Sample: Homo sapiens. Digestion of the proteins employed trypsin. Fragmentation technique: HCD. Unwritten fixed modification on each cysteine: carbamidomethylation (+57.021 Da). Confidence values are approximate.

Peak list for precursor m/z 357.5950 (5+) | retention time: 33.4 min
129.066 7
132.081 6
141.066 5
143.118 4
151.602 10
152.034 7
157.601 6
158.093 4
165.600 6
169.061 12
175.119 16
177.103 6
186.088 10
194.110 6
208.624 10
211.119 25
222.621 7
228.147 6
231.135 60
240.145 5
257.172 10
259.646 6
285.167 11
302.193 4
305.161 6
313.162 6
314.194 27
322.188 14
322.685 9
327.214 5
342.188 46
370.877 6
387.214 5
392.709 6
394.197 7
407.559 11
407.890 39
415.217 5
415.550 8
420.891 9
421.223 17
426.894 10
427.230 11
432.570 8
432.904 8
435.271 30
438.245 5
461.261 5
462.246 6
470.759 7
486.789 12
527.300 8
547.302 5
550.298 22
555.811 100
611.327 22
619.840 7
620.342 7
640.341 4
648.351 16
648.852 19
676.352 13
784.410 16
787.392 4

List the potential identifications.
GR(me)GGFGQGIRPHDIFR [very high]

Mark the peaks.
m/z 555.811: y9++
m/z 342.188: b4
m/z 435.271: y3
m/z 314.194: a4
m/z 211.119: b2-NH3
m/z 550.298: y4
m/z 611.327: y10-NH3++
m/z 648.852: y11++ M+1
m/z 648.351: y11++
m/z 784.410: y6
m/z 175.119: y1
m/z 322.188: y2
m/z 285.167: b3
m/z 257.172: a3
m/z 186.088: int(GQ)
m/z 432.904: y11+++ M+1
m/z 527.300: y8++
m/z 432.570: y11+++
m/z 620.342: y10++ M+1
m/z 470.759: y7++
m/z 619.840: y10++
m/z 392.709: y6++
m/z 305.161: y2-NH3
m/z 462.246: y7-NH3++
m/z 228.147: b2
m/z 370.877: y9+++
m/z 327.214: int(GIR)
m/z 547.302: y9-NH3++
m/z 158.093: y1-NH3

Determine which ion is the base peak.
The peak at m/z 555.811 is y9++: the last 9 residues (GIRPHDIFR), charge 2+.